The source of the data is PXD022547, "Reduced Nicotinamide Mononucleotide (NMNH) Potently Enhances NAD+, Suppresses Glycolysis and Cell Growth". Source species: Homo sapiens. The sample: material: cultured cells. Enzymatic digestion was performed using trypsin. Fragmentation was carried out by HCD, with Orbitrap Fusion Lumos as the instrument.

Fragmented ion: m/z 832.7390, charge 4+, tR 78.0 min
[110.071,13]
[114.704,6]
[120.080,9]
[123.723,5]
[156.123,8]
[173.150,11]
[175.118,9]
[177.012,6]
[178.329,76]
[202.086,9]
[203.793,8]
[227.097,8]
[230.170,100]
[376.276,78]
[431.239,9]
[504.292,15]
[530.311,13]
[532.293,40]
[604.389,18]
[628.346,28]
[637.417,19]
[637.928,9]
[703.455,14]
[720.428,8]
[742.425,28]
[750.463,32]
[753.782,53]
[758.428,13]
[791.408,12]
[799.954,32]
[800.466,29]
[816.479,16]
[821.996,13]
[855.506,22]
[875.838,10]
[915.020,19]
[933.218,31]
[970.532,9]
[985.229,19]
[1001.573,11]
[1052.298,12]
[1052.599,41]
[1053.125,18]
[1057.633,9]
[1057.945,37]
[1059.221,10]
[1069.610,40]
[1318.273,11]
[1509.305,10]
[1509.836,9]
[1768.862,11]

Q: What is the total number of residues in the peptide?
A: It contains 22 residues.

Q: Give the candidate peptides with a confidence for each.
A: [TMT6plex]-SNTPILVDGK[TMT6plex]DVMPEVNK[TMT6plex]VLDK[TMT6plex]
P(correct): 0.99
Not ruled out: none

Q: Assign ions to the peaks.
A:
ion	m/z
y1	376.276
y3	604.389
y4	703.455
y7++	637.417
y9++	750.463
y14+++	753.782
b2	431.239
b3	532.293
b5	742.425
b6	855.506
b8	1069.610
b11++	799.954
b13++	915.020
b18+++	875.838
b8-NH3	1052.599
a3	504.292
int DGK[TMT6plex]	530.311
intact tag	230.170

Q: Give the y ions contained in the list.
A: y1, y3, y4, y7, y9 and y14.

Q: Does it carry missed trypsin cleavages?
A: 2, after K10 and K18.